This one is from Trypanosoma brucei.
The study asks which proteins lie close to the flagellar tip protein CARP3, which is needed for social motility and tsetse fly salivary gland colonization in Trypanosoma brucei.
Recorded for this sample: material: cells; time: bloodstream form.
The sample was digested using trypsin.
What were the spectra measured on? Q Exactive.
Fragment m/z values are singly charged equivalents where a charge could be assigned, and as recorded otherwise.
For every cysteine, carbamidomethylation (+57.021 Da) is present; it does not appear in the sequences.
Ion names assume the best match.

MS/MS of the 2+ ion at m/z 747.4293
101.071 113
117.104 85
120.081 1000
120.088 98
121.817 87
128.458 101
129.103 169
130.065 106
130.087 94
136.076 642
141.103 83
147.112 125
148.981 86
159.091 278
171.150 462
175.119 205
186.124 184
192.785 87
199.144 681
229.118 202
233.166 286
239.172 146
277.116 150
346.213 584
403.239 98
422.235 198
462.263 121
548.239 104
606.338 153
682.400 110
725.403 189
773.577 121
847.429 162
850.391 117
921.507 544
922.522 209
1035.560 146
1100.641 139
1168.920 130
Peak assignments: y1 = 147.112, y3 = 422.235, y6 = 725.403, y8 = 921.507, y9 = 1035.560, b2 = 199.144, b3 = 346.213, y1-H2O = 129.103, y1-NH3 = 130.087, a2 = 171.150, imm(Q) = 101.071, imm(F) = 120.081
Putative peptide: VVFLNPVFGVFQK
Estimated confidence: 0.99
Runners-up: n/a
PTMs: none; Monoisotopic mass: 1492.8442 Da; Matched intensity: 50%; Backbone bonds with an ion: 7 of 12; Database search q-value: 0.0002; Organism: Trypanosoma brucei; Neutral mass: 1492.844 Da